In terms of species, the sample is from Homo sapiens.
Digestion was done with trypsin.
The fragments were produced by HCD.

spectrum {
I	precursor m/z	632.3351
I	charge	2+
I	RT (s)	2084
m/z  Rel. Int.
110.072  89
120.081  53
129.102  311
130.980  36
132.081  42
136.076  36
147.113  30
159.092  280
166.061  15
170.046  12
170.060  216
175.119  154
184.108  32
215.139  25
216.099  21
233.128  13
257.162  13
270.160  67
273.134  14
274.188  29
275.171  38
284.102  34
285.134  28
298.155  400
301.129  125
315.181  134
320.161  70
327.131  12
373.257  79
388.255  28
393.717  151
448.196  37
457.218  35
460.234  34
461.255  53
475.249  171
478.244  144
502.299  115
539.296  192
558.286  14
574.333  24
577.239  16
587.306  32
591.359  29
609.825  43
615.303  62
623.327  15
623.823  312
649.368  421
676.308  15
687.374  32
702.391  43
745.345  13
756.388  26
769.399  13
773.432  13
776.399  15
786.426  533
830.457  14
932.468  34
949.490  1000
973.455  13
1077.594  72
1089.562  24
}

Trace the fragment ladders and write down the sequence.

Since the precursor at m/z 632.3351 has charge 2+, its neutral mass is 1262.656 Da.

Stepping through the y ions from the C-terminus, beginning from water plus a proton (19.018):
y1 175.119: +156.101 = R
y2 274.188: +99.069 = V
y3 373.257: +99.069 = V
y4 502.299: +129.042 = E
y5 649.368: +147.069 = F
y6 786.426: +137.058 = H
y7 949.490: +163.064 = Y
y8 1077.594: +128.104 = K
Beyond the last y ion, up to the whole peptide (MH+): 186.07 = W

b series, read from the N-terminus, beginning at a proton (1.007):
b2 315.181: +314.174 = a mass that would fit K + W
b3 478.244: +163.063 = Y
b4 615.303: +137.059 = H
b? 1089.562: +474.259 = a gap, not read here
Difference between MH+ less water and the last b ion: 156.09 = R

The peptide matched here is WKYHFEVVR; its mass is calculated as 1262.656 Da.

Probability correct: 99%
Fragment assignments:
ion	m/z
Imm-H	110.072
Imm-F	120.081
Imm-Y	136.076
Imm-W	159.092
y1	175.119
y2-NH3	257.162
internal-YH-CO	273.134
y2	274.188
internal-HF	285.134
b2-NH3	298.155
internal-YH	301.129
b2	315.181
y3	373.257
y6++	393.717
internal-YHF	448.196
b3-H2O	460.234
y7++	475.249
b3	478.244
y4	502.299
y8++	539.296
internal-YHFE	577.239
a4	587.306
b4	615.303
precursor-H2O++	623.327
precursor-NH3++	623.823
y5	649.368
b5-NH3	745.345
y6-NH3	769.399
y6	786.426
y7-NH3	932.468
y7	949.490
b7-NH3	973.455
y8	1077.594
b8	1089.562